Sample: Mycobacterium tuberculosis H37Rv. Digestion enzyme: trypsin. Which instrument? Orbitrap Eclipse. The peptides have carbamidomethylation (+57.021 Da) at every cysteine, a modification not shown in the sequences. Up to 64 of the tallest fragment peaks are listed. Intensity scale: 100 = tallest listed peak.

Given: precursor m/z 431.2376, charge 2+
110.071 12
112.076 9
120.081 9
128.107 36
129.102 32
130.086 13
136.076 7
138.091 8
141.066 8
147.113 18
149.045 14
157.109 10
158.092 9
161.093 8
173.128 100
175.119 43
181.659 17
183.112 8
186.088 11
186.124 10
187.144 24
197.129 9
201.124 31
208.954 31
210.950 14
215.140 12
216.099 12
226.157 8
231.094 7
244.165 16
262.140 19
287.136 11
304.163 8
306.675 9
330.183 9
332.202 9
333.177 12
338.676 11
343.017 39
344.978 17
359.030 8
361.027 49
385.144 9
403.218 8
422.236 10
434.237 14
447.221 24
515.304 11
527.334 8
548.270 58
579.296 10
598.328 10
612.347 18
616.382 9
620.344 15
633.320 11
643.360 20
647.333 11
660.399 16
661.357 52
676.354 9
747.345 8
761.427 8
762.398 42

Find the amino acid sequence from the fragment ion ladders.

For the precursor at m/z 431.2376 in charge state 2+, the neutral mass is 860.461 Da.

Take water plus a proton (19.018) as the start and read the y series from the C-terminus:
y1 147.113: +128.095 = K
y2 262.140: +115.027 = D
y3 333.177: +71.037 = A
y4 447.221: +114.044 = N
y5 548.270: +101.049 = T
y6 661.357: +113.087 = L/I
y7 762.398: +101.041 = T
What is left from the last y ion to MH+: 99.07 = V

The matching peptide is VTLTNADK; 860.460 Da is its calculated mass. The masses do not tell L from I, so that choice is not read from the ladders.

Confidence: 99%
Explained peaks:
y1-H2O 129.102
y1-NH3 130.086
y1 147.113
a2 173.128
b2-H2O 183.112
b2 201.124
y2 262.140
int(TNA) 287.136
y3 333.177
parent-H2O++ 422.236
y4 447.221
y5 548.270
y6 661.357
y7 762.398